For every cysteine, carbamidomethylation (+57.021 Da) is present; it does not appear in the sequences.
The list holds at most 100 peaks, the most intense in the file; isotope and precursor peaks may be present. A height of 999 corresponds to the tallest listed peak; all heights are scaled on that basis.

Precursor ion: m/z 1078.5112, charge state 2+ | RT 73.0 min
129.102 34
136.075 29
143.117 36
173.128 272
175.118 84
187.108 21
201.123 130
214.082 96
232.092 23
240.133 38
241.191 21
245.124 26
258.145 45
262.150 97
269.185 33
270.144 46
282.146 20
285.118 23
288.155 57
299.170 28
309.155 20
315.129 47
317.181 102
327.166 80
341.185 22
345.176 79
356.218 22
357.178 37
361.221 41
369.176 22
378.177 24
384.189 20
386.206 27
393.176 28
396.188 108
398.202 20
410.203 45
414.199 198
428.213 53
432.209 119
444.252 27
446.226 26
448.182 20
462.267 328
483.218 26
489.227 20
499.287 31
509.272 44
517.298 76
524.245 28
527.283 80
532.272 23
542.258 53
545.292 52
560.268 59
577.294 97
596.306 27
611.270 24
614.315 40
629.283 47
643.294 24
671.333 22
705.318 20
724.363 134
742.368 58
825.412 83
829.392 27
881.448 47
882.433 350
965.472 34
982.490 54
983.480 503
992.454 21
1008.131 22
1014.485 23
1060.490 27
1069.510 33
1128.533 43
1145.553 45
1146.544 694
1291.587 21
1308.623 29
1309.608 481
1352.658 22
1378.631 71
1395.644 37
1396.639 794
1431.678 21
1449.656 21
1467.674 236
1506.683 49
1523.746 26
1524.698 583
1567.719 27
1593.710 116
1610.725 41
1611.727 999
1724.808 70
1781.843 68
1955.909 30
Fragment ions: 175.12 = y_1 +R, 262.15 = y_2 +S, 361.22 = y_3 +V, 462.27 = y_4 +T, 577.29 = y_5 +N[+0.9840], 724.36 = y_6 +F, 825.41 = y_7 +T, 882.43 = y_8 +G, 983.48 = y_9 +T, 1146.54 = y_10 +Y, 1309.61 = y_11 +Y, 1396.64 = y_12 +S, 1467.67 = y_13 +A, 1524.70 = y_14 +G, 1611.73 = y_15 +S, 1724.81 = y_16 +I, 1781.84 = y_17 +G, 1955.91 = y_19 +SS, 201.12 = b_2 +TV, 288.16 = b_3 +S, 432.21 = b_5 +SG, 545.29 = b_6 +I, 245.12 = y_2-17, 560.27 = y_5-17, 965.47 = y_9-18, 1128.53 = y_10-18, 1291.59 = y_11-18, 1378.63 = y_12-18, 1449.66 = y_13-18, 1506.68 = y_14-18, 1593.71 = y_15-18, 270.14 = b_3-18, 357.18 = b_4-18, 414.20 = b_5-18, 527.28 = b_6-18, 614.32 = b_7-18, 671.33 = b_8-18, 742.37 = b_9-18, 173.13 = a_2, 517.30 = a_6, 1069.51 = p-18^2+, 187.11 = int. VS, 214.08 = int. SSG-18, 232.09 = int. SSG, 240.13 = int. SGI-18, 258.15 = int. SGI, 345.18 = int. SSGI, 136.08 = immonium Y
Interpretation: TVSSGISGASYYTGTFN[+0.9840]TVSR
Conf.: confident
Competing matches: none close
Error: +0.4 ppm
Matched intensity: 81%
Cleavages seen: 19 of 20
Observed mass: 2155.008 Da
Order not fixed by the main ion series: T1-V2

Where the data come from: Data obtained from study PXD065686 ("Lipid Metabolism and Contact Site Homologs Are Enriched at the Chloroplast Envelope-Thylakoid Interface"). Source species: Lathyrus oleraceus. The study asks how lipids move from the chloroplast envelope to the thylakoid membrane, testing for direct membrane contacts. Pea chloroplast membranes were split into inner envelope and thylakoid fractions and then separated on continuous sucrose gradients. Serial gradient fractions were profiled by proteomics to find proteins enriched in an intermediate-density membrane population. Recorded for this sample: material: chloroplast membrane fraction; extract: sucrose gradient membrane fraction, in-gel tryptic digest. Protein digestion was performed with trypsin. Spectra from Orbitrap Eclipse.